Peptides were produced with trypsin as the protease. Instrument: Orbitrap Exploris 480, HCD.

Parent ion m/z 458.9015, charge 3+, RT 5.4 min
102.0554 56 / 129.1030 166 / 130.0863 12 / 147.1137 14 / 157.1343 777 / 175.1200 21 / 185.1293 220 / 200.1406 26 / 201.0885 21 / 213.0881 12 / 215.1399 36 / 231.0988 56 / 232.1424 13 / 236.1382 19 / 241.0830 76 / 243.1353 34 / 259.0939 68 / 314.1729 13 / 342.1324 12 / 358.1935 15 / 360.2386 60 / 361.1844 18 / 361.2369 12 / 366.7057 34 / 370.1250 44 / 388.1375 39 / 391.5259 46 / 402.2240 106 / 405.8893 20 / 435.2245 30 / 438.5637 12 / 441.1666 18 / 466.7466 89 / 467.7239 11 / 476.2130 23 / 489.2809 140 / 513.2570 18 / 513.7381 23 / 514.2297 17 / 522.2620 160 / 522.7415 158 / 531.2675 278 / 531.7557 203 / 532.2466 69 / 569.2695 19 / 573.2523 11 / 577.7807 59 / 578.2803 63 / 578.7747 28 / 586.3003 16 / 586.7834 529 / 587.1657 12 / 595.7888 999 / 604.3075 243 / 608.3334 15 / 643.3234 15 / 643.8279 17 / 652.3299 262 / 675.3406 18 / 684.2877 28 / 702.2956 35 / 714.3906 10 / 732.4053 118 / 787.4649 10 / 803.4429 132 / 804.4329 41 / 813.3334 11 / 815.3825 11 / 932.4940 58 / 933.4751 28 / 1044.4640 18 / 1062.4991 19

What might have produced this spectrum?
ALEEEAKDEGRK
Reliability: 0.99

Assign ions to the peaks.
y10++ (595.7888), a2 (157.1343), y10-H2O++ (586.7834), y9++ (531.2675), y11++ (652.3299), y5 (604.3075), b2 (185.1293), y1-H2O (129.1030), y9-H2O++ (522.2620), y4 (489.2809), y7 (803.4429), y6 (732.4053), y7++ (402.2240), y8++ (466.7466), internal EE-H2O (241.0830), internal EE (259.0939), y3 (360.2386), y8 (932.4940), internal EE-CO (231.0988), E immonium (102.0554), internal EEE-H2O (370.1250), internal EEE (388.1375), internal LE-CO (215.1399), y6++ (366.7057), internal LE (243.1353), y11+++ (435.2245), internal AK (200.1406), internal EA (201.0885), y4-H2O++ (236.1382), y11-H2O++ iso1 (643.8279), y5-H2O (586.3003), y11-H2O++ (643.3234), y6-NH3++ (358.1935), y1 (147.1137), b3 (314.1729), y1-NH3 (130.0863), y6-H2O (714.3906)